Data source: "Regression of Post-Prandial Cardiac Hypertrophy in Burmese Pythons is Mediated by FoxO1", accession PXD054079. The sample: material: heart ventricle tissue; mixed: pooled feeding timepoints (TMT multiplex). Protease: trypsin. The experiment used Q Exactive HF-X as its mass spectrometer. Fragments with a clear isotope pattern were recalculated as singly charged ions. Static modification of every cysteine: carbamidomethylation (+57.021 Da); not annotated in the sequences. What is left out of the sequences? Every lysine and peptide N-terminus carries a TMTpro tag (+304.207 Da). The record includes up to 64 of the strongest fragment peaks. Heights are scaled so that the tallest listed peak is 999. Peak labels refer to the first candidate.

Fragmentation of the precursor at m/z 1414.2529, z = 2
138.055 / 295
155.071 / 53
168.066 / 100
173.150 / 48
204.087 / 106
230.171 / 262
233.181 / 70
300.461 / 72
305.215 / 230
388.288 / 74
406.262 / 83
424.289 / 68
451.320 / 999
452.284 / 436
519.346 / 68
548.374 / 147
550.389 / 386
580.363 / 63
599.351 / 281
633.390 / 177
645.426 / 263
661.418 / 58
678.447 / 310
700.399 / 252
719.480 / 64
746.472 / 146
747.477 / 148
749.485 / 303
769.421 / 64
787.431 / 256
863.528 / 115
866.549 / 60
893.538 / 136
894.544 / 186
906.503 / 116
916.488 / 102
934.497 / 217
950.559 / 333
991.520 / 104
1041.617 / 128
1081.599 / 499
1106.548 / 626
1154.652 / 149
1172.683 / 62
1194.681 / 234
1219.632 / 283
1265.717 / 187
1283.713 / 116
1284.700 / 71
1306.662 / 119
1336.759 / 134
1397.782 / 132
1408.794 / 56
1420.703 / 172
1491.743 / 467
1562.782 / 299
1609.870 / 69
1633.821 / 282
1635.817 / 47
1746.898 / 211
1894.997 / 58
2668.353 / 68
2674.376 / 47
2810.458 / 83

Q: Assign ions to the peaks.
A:
451.320: y1
550.389: y2
678.447: y3
749.485: y4
863.528: y5
950.559: y6
1081.599: y7
1194.681: y8
1265.717: y9
1336.759: y10
452.284: b1
599.351: b2
700.399: b3
787.431: b4
934.497: b5
991.520: b6
1106.548: b7
1219.632: b8
1306.662: b9
1420.703: b10
1491.743: b11
1562.782: b12
1633.821: b13
1746.898: b14
661.418: y3-NH3
769.421: b4-H2O
916.488: b5-H2O
424.289: a1
906.503: a5
305.215: whole tag

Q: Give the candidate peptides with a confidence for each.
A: FFTSFGN(deam)LSNAAAIMSNAQVK
Confidence: very high

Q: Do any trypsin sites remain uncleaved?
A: There are none.

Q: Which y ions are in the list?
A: y1, y2, y3, y4, y5, y6, y7, y8, y9 and y10.